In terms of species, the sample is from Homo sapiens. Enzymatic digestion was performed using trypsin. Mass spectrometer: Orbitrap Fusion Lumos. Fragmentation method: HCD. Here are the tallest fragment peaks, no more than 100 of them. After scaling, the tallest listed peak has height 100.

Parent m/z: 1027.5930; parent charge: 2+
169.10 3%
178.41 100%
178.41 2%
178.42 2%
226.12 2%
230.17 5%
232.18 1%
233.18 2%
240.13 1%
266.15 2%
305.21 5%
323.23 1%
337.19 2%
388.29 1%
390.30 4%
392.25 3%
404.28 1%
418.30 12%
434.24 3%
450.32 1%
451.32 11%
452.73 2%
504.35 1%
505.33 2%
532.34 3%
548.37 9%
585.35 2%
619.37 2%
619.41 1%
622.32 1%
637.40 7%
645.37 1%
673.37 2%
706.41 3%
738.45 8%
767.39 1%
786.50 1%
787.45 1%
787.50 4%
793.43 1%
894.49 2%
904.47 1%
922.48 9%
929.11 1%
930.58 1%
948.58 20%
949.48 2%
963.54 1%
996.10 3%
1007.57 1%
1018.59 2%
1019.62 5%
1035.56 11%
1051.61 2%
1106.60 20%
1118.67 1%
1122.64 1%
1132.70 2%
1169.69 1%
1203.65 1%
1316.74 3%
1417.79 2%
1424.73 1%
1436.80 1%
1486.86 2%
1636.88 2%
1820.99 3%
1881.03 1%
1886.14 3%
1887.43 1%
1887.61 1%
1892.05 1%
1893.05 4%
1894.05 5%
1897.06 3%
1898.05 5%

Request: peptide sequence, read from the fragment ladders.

Precursor at m/z 1027.5930 and 2+, hence neutral mass 2053.171 Da.

From a start of water plus a proton (19.018), the y ions read from the C-terminal end:
y1 451.32: +432.30 = K(+304.21)
y2 637.40: +186.08 = W
y3 738.45: +101.05 = T
y5 948.58: +210.13 = a gap (could be L/I + P, in either order)
y6 1019.62: +71.04 = A
y7 1132.70: +113.08 = L/I
y(n) 1636.88: +504.18 = an open gap
From: last y ion; to: whole peptide (MH+); difference: 417.30 = L/I with the terminal +304.21

Start at 1.007 (a proton) and follow the b series from the N-terminus:
b1 418.30: +417.29 = L/I with the terminal +304.21
b2 532.34: +114.04 = N
b3 619.37: +87.03 = S
b4 706.41: +87.04 = S
b5 793.43: +87.02 = S
b6 922.48: +129.05 = E
b7 1035.56: +113.08 = L/I
b8 1106.60: +71.04 = A
b9 1203.65: +97.05 = P
b10 1316.74: +113.09 = L/I
b11 1417.79: +101.05 = T
Between the last b ion and the whole peptide (MH+ - H2O): 618.38 = a gap (could be K(+304.21) + W, in either order)

The matching sequence is (tmtpro)-LNSSSELAPITWK(tmtpro), which has a calculated mass of 2053.170 Da. Caveat: nothing in these steps tells L from I.

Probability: 0.99
Peak annotations: 948.58 y5, 1106.60 b8, 418.30 b1, 1035.56 b7, 451.32 y1, 922.48 b6, 738.45 y3, 637.40 y2, 1019.62 y6, 305.21 whole tag, 390.30 a1, 1316.74 b10, 706.41 b4, 532.34 b2, 619.37 b3, 894.49 a6, 1417.79 b11, 1018.59 precursor-H2O++, 1636.88 y12, 1132.70 y7, 904.47 b6-H2O, 793.43 b5, 504.35 a2, 1007.57 a7, 930.58 y5-H2O, 1203.65 b9